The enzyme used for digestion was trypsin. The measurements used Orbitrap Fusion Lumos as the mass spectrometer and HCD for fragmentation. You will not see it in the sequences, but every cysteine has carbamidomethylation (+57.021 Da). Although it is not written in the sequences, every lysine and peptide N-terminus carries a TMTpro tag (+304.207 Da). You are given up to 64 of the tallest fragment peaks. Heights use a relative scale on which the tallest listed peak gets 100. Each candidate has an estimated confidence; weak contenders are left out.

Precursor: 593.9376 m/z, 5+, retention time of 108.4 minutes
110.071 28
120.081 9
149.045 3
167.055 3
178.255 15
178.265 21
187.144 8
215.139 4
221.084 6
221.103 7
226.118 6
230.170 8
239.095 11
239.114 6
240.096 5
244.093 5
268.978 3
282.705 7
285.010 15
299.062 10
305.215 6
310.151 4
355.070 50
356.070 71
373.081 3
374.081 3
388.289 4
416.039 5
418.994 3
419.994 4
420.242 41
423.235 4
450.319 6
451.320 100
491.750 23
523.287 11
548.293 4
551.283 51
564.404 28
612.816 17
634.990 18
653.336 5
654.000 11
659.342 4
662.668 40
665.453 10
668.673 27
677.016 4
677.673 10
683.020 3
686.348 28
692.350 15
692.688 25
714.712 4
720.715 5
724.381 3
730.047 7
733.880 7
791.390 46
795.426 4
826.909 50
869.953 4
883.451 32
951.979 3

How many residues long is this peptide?
The peptide is 20 residues long.

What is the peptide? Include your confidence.
1. RYNEDLELEDAIHTAILTLK - secure, 99%

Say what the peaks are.
y_1 = 451.32, y_2 = 564.40, y_2^2 = 282.71, y_3 = 665.45, b_5^2 = 491.75, b_6^2 = 548.29, b_7^2 = 612.82, b_9^2 = 733.88, b_10^2 = 791.39, b_11^2 = 826.91, b_12^2 = 883.45, b_13^2 = 951.98, b_13^3 = 634.99, b_14^3 = 668.67, b_15^3 = 692.35, b_16^3 = 730.05, int LT-28 = 187.14, int LT = 215.14, int HT-18 = 221.10, int HT = 239.11, int NE = 244.09, int HTA = 310.15, int AIHT = 423.24, immonium H = 110.07, cleaved tag = 305.22, b_15^3 iso1 = 692.69

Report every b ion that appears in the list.
b5, b6, b7, b9, b10, b11, b12, b13, b14, b15 and b16.